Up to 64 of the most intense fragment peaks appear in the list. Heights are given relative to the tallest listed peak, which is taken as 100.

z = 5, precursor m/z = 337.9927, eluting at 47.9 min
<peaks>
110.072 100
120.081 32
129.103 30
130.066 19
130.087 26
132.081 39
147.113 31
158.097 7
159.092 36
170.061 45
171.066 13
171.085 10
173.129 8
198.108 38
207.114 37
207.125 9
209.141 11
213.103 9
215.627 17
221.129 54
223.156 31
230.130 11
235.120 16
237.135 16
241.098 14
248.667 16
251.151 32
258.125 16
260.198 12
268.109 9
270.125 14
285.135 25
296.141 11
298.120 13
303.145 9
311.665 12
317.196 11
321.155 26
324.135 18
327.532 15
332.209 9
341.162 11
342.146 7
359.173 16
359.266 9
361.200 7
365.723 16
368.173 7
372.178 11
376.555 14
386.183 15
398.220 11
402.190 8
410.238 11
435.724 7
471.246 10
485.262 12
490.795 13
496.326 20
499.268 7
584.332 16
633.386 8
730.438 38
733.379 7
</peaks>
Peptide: WATVTFHLPHHVLK
Confidence: firm, 99%
Also possible: none
Modifications: none; Molecular formula: C82H120N22O17; Calculated monoisotopic mass: 1684.9202 Da; Precursor mass error: +4.1 ppm; Intensity explained: 49%; Bonds covered: 11 of 13; Species: Homo sapiens; Observed mass: 1684.927 Da; Residues whose order the peaks leave open: W1-A2, H7-L8
Peak identities: 110.072 [immonium H], 120.081 [immonium F], 129.103 [y1-H2O], 130.087 [y1-NH3], 147.113 [y1], 159.092 [immonium W], 230.130 [a2], 248.667 [y4(2+)], 258.125 [b2], 260.198 [y2], 317.196 [y5(2+)], 327.532 [y8(3+)], 341.162 [b3-H2O], 359.173 [b3], 359.266 [y3], 365.723 [y6(2+)], 368.173 [TFH-H2O internal], 372.178 [PHH internal], 376.555 [y9(3+)], 386.183 [TFH internal], 398.220 [FHL internal], 410.238 [y10(3+)], 471.246 [PHHV internal], 485.262 [HLPH internal], 490.795 [y8(2+)], 496.326 [y4], 499.268 [TFHL internal], 584.332 [PHHVL internal], 633.386 [y5], 730.438 [y6]

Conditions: Sample organism: Homo sapiens. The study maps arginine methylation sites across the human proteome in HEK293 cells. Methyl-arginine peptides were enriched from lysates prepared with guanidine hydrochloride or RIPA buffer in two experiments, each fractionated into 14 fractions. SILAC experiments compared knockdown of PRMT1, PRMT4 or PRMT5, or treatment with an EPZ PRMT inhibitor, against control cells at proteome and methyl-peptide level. Recorded for this sample: strain: HEK293; material: cells; fraction: 13. Digestion was done with trypsin. The experiment used HCD for fragmentation.